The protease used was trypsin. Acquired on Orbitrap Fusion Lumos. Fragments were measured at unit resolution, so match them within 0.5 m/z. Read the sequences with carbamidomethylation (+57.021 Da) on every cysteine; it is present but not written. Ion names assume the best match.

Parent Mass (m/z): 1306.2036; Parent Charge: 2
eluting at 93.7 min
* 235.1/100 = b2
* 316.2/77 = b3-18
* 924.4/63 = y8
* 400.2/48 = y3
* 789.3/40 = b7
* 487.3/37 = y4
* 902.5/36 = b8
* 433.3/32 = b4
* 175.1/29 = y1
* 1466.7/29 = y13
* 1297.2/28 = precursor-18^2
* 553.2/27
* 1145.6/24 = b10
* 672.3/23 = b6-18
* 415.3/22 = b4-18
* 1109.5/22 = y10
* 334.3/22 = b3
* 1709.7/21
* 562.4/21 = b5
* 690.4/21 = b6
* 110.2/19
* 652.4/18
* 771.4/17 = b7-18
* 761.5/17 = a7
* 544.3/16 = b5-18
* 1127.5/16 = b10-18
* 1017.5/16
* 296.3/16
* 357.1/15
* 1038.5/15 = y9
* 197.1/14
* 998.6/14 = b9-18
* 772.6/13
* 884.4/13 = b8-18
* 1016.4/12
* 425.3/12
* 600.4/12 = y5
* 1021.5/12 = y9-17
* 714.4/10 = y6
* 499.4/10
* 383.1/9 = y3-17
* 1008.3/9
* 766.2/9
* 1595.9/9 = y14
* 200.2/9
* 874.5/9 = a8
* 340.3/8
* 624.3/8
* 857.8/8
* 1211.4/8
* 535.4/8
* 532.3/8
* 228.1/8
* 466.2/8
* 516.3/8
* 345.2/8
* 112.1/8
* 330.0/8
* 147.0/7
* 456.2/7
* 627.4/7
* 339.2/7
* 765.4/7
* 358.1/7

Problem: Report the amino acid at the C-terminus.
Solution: Arginine (R)

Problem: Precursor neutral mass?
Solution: Multiplying (m/z − 1.00728) by 2 gives a neutral mass of 2610.393 Da.

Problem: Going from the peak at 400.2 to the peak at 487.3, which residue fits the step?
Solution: gap=87.1; residue=serine (S); residue mass=87.0

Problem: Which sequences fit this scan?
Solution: {"HPVVEQVLNEPFIANPLNLSPQR": 0.99}